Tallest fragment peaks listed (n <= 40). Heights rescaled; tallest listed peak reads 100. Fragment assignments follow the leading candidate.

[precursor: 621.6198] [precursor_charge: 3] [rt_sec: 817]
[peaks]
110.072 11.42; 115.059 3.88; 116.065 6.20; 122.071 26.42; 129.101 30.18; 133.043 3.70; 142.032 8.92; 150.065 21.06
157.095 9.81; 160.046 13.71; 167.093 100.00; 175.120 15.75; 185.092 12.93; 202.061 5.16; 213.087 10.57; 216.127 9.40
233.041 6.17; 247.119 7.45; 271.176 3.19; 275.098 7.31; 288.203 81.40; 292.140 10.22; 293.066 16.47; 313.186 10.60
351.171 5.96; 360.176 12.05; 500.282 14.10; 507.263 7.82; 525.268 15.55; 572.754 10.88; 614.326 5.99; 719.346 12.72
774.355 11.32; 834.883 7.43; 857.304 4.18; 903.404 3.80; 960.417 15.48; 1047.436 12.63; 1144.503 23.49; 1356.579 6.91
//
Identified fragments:
mz,ion
175.120,y1
288.203,y2
500.282,y4
614.326,y5
774.355,y6
903.404,y7
960.417,y8
1144.503,y10
572.754,y10++
1356.579,y12
834.883,y15++
292.140,b2
507.263,b4
719.346,b6
360.176,b6++
271.176,y2-NH3
167.093,a1
157.095,int PS-CO
185.092,int PS
213.087,int PD
313.186,int PSK
525.268,int PSKPD
110.072,H immonium
133.043,C(cam) immonium
Proposed sequence: H(cam)PSKPDPSGEC(cam)NPDLR (prob. 45%) / (cam)-HPSKPDPSGEC(cam)NPDLR (prob. 45%)
The peaks do not settle the modification site.
Protein match: Histone-binding protein RBBP4 (RBBP4, Q09028) | Taxon: Homo sapiens

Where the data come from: The sample material stems from Homo sapiens. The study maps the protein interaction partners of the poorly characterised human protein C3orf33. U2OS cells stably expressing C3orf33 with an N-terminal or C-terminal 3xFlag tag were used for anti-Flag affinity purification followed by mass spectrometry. Conditions of this sample: strain: U2OS; material: cells; genotype: stable expression of 3xFlag-tagged C3orf33; treatment: anti-Flag affinity purification; medium: DMEM high glucose with 10% FBS; extract: anti-Flag bead eluate (3xFlag peptide competition). Peptides were produced with trypsin as the protease. Measured on Q Exactive.